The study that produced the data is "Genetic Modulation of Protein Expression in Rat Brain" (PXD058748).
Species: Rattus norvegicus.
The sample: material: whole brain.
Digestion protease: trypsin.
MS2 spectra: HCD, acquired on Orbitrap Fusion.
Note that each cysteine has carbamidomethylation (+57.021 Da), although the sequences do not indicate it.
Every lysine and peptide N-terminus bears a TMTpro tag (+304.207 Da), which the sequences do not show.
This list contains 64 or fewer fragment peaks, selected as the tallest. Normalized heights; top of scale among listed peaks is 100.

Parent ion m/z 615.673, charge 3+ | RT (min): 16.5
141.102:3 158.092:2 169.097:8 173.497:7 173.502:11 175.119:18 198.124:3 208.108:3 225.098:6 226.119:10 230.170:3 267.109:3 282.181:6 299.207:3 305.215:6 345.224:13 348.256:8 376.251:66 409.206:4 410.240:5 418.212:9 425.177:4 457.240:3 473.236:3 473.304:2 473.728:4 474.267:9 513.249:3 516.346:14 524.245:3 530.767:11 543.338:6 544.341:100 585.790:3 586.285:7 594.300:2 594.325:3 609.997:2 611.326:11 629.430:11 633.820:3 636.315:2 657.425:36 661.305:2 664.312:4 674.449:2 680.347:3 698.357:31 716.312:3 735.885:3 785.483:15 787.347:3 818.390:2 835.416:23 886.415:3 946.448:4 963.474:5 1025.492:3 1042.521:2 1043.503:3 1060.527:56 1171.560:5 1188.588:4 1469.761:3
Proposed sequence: APAIQPQHSHEAVR [99%]
PTMs: only the fixed ones; Chemical formula: C74[13C]7H130N24[15N]2O23; Theoretical neutral mass: 1843.9978 Da; Intensity explained: 89%; Protein match: Protein FAM131B (Fam131b, Q568Z1); Taxon: Rattus norvegicus; Neutral mass: 1843.997 Da; Residues whose order the peaks leave open: A12-V13
Fragment assignments:
* 175.119 = y(1)
* 345.224 = y(3)
* 474.267 = y(4)
* 611.326 = y(5)
* 698.357 = y(6)
* 835.416 = y(7)
* 418.212 = y(7)++
* 963.474 = y(8)
* 1060.527 = y(9)
* 530.767 = y(9)++
* 1188.588 = y(10)
* 1469.761 = y(13)
* 376.251 = b(1)
* 473.304 = b(2)
* 544.341 = b(3)
* 657.425 = b(4)
* 785.483 = b(5)
* 158.092 = y(1)-NH3
* 457.240 = y(4)-NH3
* 594.300 = y(5)-NH3
* 680.347 = y(6)-H2O
* 818.390 = y(7)-NH3
* 409.206 = y(7)-H2O++
* 946.448 = y(8)-NH3
* 473.236 = y(8)-H2O++
* 473.728 = y(8)-NH3++
* 1042.521 = y(9)-H2O
* 1043.503 = y(9)-NH3
* 1171.560 = y(10)-NH3
* 585.790 = y(10)-H2O++
* 586.285 = y(10)-NH3++
* 348.256 = a(1)
* 516.346 = a(3)
* 629.430 = a(4)
* 609.997 = precursor-NH3+++
* 141.102 = int PA-CO
* 169.097 = int PA
* 198.124 = int QP-CO
* 225.098 = int HS
* 226.119 = int QP
* 267.109 = int HE
* 282.181 = int PAI
* 410.240 = int PAIQ
* 425.177 = int SHEA
* 716.312 = int PQHSHE
* 305.215 = whole tag